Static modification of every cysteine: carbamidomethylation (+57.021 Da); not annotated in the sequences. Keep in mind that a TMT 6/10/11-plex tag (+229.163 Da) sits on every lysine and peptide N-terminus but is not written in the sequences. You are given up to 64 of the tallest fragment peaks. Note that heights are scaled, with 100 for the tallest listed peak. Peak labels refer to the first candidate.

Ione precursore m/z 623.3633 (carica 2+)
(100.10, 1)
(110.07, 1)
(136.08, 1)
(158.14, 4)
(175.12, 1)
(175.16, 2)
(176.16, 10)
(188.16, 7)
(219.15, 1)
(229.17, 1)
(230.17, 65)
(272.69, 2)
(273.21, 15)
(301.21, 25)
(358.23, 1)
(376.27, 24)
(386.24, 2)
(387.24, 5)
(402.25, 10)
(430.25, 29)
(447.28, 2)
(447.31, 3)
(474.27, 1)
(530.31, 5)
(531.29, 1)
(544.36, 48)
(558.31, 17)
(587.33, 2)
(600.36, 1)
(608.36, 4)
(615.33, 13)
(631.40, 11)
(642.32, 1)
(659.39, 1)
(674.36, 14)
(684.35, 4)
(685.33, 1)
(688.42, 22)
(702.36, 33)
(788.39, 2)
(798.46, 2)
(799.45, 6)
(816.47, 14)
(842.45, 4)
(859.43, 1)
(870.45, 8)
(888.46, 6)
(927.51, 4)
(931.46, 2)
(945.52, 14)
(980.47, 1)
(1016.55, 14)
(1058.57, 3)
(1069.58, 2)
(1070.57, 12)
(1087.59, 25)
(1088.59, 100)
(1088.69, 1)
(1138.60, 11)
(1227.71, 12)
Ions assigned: y1 +K (376.27); y2 +A (447.31); y3 +P (544.36); y4 +S (631.40); y5 +G (688.42); y6 +Q (816.47); y7 +E (945.52); b1 +A (301.21); b2 +E (430.25); b3 +Q (558.31); b4 +G (615.33); b5 +S (702.36); b7 +PA (870.45); y6-H2O (798.46); y6-NH3 (799.45); y7-H2O (927.51); b5-H2O (684.35); b5-NH3 (685.33); a1 (273.21); a2 (402.25); a3 (530.31); a4 (587.33); a5 (674.36); a7 (842.45); whole tag (230.17)
Proposed sequence: AEQGSPAK (confidence 0.99)
Modifications: only the fixed ones
Chemical formula: C48[13C]8H94N12[15N]2O17
Monoisotopic mass: 1244.7130 Da
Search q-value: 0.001
Species: Nematostella vectensis
Neutral mass: 1244.712 Da

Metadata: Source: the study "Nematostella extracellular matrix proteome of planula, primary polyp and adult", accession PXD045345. This one is from Nematostella vectensis. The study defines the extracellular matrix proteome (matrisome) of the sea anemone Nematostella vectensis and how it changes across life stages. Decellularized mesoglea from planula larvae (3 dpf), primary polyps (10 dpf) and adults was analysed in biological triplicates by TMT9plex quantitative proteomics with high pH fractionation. Conditions of this sample: material: decellularized mesoglea (extracellular matrix). The digest was prepared with trypsin. Instrument = Q Exactive.